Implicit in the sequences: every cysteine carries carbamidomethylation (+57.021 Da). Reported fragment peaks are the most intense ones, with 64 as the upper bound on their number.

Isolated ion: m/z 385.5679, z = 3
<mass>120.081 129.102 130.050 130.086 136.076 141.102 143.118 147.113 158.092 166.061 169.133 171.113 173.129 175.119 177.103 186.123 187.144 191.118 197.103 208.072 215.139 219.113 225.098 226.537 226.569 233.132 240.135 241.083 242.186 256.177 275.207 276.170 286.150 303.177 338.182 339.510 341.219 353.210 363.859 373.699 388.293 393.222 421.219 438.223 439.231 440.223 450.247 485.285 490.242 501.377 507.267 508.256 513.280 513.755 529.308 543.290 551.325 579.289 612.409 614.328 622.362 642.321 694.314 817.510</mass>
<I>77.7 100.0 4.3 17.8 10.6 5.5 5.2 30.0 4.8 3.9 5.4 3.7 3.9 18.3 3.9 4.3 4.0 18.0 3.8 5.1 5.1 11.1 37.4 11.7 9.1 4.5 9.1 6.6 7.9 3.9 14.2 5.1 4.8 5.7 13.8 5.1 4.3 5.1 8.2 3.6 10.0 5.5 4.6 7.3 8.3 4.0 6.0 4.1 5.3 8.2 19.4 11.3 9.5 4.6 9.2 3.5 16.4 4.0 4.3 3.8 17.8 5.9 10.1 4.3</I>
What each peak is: 147.113 -> y1 | 275.207 -> y2 | 388.293 -> y3 | 501.377 -> y4 | 817.510 -> y7 | 225.098 -> b2 | 338.182 -> b3 | 439.231 -> b4 | 129.102 -> y1-H2O | 130.086 -> y1-NH3 | 612.409 -> y5-NH3 | 421.219 -> b4-H2O | 508.256 -> b5-H2O | 197.103 -> a2
Best hit: SHITSQLLKK [99%]
Chemical formula: C51H91N15O15
Calculated monoisotopic mass: 1153.6819 Da
Bond coverage: 7 of 9
Source protein: Type I restriction enzyme endonuclease subunit (Ferpe_0555, H9UAZ7)
Location: 1010-1019
Organism: Fervidobacterium pennivorans
Measured neutral mass: 1153.682 Da
Order not shown by the fragments: S1-H2, S5-Q6

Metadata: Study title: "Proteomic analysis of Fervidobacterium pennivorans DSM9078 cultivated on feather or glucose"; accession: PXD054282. The material is from Fervidobacterium pennivorans DSM 9078. Sample conditions: strain: DSM 9078; genome: CP003260. enzyme=trypsin. Instrument: Orbitrap Exploris 480.